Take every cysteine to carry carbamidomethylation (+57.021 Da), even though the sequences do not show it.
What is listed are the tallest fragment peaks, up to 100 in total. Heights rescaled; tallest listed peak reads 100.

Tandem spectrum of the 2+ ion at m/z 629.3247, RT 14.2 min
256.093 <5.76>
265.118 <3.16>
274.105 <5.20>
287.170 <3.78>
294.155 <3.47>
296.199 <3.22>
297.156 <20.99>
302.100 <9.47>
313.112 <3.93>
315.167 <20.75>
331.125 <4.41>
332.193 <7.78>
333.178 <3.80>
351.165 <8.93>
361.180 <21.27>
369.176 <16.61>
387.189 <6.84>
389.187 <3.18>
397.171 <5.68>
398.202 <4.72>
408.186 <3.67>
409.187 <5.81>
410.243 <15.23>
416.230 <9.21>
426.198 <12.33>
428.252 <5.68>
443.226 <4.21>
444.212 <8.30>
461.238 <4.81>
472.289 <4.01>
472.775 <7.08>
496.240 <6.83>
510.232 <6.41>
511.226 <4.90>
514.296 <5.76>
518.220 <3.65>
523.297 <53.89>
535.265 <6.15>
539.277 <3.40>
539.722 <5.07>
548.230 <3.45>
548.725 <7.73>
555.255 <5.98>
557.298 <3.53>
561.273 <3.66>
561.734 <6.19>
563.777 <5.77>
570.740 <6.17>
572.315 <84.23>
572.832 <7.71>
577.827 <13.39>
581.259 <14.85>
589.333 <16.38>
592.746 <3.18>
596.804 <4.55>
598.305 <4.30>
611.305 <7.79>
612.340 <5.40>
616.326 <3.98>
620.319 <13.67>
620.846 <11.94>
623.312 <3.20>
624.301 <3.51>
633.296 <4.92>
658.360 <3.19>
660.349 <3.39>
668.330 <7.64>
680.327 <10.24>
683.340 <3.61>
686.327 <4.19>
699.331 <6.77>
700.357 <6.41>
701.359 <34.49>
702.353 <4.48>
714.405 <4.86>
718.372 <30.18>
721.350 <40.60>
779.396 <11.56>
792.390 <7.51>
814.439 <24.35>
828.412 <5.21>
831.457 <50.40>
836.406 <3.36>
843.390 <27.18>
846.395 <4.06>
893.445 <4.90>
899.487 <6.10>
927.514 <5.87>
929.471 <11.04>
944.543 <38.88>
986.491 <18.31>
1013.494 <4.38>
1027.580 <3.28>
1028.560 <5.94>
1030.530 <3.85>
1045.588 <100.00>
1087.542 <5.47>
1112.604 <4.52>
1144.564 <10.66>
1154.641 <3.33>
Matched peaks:
mz,ion
572.315,y5
701.359,y6
814.439,y7
929.471,y8
986.491,y9
1087.542,y10
1144.564,y11
444.212,b5
557.298,b6
683.340,y6-H2O
535.265,y10-H2O 2+
563.777,y11-H2O 2+
426.198,b5-H2O
539.277,b6-H2O
668.330,b7-H2O
836.406,b9-H2O
620.319,prec-H2O 2+
256.093,internal TGD-H2O
274.105,internal TGD
297.156,internal PAQ
331.125,internal GTGD
387.189,internal TGDL
398.202,internal PAQT
Possible peptides:
1. LGTGDLEPAQTR (near certain, 99%)
Calculated monoisotopic mass: 1256.6361 Da
Intensity explained: 28%
Probably co-isolated: EDGIYVTM[Oxidation]EGK (2+, m/z 629.29): b3 302.100, y3 333.178, y5 581.259, y6 680.327, y7 843.390, y9 1013.494

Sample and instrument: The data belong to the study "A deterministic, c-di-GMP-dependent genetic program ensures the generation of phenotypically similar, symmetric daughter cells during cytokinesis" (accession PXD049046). Sample species: Myxococcus xanthus. Recorded for this sample: material: cells; treatment: biotin 100 µM and cephalexin 35 µg/ml; time: 4 h; medium: 1% CTT liquid medium; extract: streptavidin enrichment of biotinylated proteins, on-bead tryptic digest. Protein digestion was performed with trypsin. Fragmentation was carried out by HCD, with Orbitrap Exploris 480 as the instrument.